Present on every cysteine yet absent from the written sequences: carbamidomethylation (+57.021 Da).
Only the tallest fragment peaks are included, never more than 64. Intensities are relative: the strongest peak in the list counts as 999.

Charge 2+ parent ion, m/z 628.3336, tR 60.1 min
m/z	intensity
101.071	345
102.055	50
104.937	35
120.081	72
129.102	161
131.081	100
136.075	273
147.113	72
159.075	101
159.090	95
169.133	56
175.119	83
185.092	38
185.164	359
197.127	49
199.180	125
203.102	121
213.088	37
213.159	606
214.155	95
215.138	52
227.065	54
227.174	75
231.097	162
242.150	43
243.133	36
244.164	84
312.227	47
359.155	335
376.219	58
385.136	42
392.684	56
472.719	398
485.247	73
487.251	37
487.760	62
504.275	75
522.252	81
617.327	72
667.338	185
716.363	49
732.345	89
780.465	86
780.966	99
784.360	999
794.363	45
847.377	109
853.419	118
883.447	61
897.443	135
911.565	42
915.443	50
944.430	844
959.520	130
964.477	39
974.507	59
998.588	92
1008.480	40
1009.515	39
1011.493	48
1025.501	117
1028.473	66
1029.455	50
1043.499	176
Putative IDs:
- VIVPDDAEIER, probability 0.90
Modifications: none; Formula: C54H90N14O20; Theoretical neutral mass: 1254.6456 Da; Share of listed intensity explained: 34%; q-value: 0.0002; From protein: Ribosomal RNA small subunit methyltransferase H (rsmH, A0A6N2X2T5); Neutral mass: 1254.653 Da
Annotation:
175.119: y_1
617.327: y_5
732.345: y_6
847.377: y_7
944.430: y_8
472.719: y_8 2+
1043.499: y_9
522.252: y_9 2+
213.159: b_2
312.227: b_3
185.164: a_2
102.055: immonium E
Likely interfering peptide: TEQIPSDFYR (2+, m/z 628.30): b_2 231.097, b_3 359.155, y_3 485.247, y_6 784.360, y_7 897.443, y_8 1025.501

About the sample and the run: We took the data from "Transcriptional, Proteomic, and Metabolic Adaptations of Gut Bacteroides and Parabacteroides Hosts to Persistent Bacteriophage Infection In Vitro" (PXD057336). The digest was prepared with trypsin. Fragment spectra were generated by HCD and measured on Orbitrap Exploris 480.